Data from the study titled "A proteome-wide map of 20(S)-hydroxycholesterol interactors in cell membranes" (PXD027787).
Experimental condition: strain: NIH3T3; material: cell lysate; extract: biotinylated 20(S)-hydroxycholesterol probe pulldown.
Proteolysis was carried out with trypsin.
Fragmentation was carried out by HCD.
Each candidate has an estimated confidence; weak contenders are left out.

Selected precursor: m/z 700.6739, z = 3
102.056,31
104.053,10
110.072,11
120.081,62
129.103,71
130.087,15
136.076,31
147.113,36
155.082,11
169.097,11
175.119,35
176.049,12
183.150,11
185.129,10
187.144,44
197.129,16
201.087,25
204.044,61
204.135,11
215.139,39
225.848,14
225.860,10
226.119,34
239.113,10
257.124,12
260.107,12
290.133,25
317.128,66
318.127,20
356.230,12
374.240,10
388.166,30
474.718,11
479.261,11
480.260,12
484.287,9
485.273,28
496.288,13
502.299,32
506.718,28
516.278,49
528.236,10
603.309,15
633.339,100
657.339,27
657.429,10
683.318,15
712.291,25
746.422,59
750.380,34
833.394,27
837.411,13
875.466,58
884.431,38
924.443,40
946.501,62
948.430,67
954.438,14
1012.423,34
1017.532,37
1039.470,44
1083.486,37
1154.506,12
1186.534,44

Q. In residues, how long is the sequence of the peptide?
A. It has 20 residues.

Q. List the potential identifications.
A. KNPGVGNGDDEAAELMQQVK
Match confidence: 99%

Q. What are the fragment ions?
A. 633.339 is y5 | 129.103 is y1-H2O | 946.501 is y8 | 746.422 is y6 | 875.466 is y7 | 1017.532 is y9 | 147.113 is y1 | 226.119 is b2-NH3 | 502.299 is y4 | 102.056 is imm. E | 388.166 is int(MQQ) | 485.273 is y4-NH3 | 130.087 is y1-NH3 | 496.288 is b5 | 356.230 is y3-H2O | 1154.506 is b12 | 479.261 is b5-NH3 | 104.053 is imm. M | 374.240 is y3 | 484.287 is y4-H2O

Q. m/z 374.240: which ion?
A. The ion y3 gives the peak at m/z 374.240; it corresponds to the last 3 residues (QVK), charge 1+.

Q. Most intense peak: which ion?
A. m/z: 633.339 | Ion: y5 | Description: the last 5 residues (MQQVK), charge 1+

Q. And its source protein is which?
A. Microtubule-associated protein RP/EB family member 1 (Mapre1, Q61166), residues 182 to 201.

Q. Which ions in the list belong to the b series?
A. b5 and b12.